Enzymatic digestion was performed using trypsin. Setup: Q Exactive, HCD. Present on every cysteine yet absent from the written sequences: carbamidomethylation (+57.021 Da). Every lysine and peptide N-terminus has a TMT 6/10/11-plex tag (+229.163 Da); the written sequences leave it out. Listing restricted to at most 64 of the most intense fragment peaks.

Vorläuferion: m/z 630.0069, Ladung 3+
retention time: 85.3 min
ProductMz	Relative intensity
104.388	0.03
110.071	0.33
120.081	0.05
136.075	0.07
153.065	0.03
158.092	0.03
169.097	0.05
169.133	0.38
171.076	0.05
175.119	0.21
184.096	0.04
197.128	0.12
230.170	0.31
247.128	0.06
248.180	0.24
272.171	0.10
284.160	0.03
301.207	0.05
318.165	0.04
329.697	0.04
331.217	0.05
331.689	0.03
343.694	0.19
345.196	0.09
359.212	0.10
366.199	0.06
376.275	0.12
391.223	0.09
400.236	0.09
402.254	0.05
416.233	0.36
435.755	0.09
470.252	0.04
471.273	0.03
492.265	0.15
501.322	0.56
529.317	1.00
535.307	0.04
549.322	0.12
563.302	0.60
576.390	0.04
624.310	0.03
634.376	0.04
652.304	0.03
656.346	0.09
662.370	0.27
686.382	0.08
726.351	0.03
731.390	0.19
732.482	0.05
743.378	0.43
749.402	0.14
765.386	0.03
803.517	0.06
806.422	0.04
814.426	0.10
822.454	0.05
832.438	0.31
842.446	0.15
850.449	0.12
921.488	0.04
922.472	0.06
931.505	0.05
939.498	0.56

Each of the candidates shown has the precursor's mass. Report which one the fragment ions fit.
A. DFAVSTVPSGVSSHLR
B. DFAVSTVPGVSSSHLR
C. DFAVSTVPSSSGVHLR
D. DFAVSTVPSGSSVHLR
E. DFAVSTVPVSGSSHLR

E
b and y ions matched: 10 for A, 10 for B, 10 for C, 10 for D and 12 for E.

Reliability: very strong
Fragment matches:
563.30,b3
939.50,y9
743.38,y7
169.13,VP-CO internal
110.07,Imm-H
230.17,intact tag
832.44,b6-H2O
662.37,b4
175.12,y1
731.39,b5-H2O
492.27,b2
842.45,y8
749.40,b5
197.13,VP internal
850.45,b6
656.35,y6
345.20,b1
922.47,y9-NH3
120.08,Imm-F
822.45,a6
931.51,b7-H2O
535.31,a3
470.25,y9^2
921.49,y9-H2O
634.38,a4
726.35,y7-NH3
158.09,y1-NH3
284.16,PVS internal